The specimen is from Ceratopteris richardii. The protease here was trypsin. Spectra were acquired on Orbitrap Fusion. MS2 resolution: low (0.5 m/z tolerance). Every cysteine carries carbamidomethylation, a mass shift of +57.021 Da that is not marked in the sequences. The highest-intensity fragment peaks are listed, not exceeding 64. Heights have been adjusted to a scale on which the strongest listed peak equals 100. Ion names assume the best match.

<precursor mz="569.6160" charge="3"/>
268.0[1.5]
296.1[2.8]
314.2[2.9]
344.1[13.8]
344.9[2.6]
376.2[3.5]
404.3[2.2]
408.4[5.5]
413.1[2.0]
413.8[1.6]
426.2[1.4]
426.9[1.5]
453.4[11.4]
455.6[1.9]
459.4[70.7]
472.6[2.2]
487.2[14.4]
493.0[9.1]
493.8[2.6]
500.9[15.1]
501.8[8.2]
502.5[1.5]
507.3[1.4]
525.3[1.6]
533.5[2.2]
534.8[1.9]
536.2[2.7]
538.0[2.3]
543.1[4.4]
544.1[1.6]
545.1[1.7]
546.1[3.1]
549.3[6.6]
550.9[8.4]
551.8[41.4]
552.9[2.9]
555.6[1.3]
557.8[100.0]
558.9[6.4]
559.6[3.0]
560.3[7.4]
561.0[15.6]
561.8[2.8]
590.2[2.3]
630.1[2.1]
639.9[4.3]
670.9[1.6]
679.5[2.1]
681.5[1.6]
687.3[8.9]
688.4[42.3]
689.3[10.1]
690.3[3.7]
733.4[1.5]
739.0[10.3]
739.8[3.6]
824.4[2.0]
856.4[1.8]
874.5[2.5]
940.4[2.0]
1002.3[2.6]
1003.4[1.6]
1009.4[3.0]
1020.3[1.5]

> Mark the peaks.
b3-H2O 314.2, y7²⁺ 344.1, y8²⁺ 408.4, y13-H2O³⁺ 453.4, y13³⁺ 459.4, y9²⁺ 472.6, y14-H2O³⁺ 487.2, y14³⁺ 493.0, y10²⁺ 500.9, y5 533.5, y6 590.2, y12²⁺ 639.9, y7 687.3, y13²⁺ 688.4, y14²⁺ 739.0, b8-H2O 874.5

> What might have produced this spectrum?
ETTPYDGQKPGTSGLR (0.99)

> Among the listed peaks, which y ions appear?
y5, y6, y7, y8, y9, y10, y12, y13 and y14.